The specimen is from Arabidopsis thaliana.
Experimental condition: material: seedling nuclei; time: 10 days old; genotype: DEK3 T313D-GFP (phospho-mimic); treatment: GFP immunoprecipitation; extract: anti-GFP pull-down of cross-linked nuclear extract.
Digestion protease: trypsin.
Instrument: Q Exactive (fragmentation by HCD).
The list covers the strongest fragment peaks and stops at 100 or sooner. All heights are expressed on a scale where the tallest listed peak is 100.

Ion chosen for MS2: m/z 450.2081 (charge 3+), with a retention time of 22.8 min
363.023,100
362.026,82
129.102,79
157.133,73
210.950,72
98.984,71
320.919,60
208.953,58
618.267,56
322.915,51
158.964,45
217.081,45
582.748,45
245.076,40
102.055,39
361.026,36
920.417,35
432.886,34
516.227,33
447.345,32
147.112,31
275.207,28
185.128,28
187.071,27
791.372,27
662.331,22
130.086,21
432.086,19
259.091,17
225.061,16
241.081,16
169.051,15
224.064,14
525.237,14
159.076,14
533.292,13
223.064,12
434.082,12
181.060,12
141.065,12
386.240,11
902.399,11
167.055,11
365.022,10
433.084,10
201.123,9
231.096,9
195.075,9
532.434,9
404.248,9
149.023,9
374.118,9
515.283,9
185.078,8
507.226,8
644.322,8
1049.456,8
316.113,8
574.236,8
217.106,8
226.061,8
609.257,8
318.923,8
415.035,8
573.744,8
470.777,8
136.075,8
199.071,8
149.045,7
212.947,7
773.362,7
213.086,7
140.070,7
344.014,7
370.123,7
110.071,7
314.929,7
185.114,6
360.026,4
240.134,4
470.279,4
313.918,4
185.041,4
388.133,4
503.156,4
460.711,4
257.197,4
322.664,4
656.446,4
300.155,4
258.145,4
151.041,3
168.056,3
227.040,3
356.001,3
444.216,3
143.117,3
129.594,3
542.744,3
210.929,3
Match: LADEEEEEEKK (confidence 99%)
Formula: C55H89N13O26
Mass error: -1.3 ppm
Share of listed intensity explained: 37%
Backbone bonds with an ion: 10 of 10
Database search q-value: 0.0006
Fragment assignments:
y1: 147.112
y2: 275.207
y3: 404.248
y4: 533.292
y5: 662.331
y6: 791.372
y7: 920.417
y7++: 460.711
y8: 1049.456
y8++: 525.237
y9++: 582.748
y10++: 618.267
b2: 185.128
b3: 300.155
y1-H2O: 129.102
y1-NH3: 130.086
y2-H2O: 257.197
y2-NH3++: 129.594
y3-H2O: 386.240
y4-H2O: 515.283
y4-H2O++: 258.145
y5-H2O: 644.322
y5-H2O++: 322.664
y6-H2O: 773.362
y7-H2O: 902.399
y8-H2O++: 516.227
y9-H2O++: 573.744
y9-NH3++: 574.236
y10-H2O++: 609.257
a2: 157.133
internal ADE: 316.113
internal EEE-H2O: 370.123
internal DEE: 374.118
internal EEE: 388.133
imm. E: 102.055